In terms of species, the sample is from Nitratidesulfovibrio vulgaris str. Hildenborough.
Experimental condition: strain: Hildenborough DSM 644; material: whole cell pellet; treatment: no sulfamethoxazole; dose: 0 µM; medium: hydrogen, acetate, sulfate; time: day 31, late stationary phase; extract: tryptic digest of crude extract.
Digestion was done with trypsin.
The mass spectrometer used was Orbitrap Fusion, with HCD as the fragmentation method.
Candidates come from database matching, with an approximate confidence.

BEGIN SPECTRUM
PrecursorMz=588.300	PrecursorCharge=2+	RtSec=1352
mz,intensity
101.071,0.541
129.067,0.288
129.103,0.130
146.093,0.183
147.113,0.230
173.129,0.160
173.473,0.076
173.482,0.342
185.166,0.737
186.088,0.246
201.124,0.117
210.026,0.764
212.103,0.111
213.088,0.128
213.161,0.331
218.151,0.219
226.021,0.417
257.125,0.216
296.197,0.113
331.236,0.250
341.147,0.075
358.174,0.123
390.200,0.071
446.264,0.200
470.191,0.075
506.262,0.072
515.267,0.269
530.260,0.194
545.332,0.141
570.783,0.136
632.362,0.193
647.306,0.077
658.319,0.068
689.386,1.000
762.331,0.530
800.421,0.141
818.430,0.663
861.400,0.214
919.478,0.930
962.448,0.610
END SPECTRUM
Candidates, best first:
- AGQTEGSVDLAK | 99%
Modifications: none
Molecular formula: C48H82N14O20
Matched intensity: 53%
Cleavages seen: 10 of 11
From protein: Riboflavin biosynthesis protein RibBA (ribAB, Q72CT4)
Location: 141-152
Species: Nitratidesulfovibrio vulgaris
Peak identities: y7 = 689.386, y9 = 919.478, y8 = 818.430, a2 = 101.071, b2 = 129.067, y10-H2O²⁺ = 515.267, y3 = 331.236, internal-GQ = 186.088, y1 = 147.113, y2 = 218.151, b3 = 257.125, y4 = 446.264, y6 = 632.362, y5 = 545.332, y8-H2O = 800.421, y1-H2O = 129.103, b4 = 358.174, y2-NH3 = 201.124, b4-NH3 = 341.147, b5-NH3 = 470.191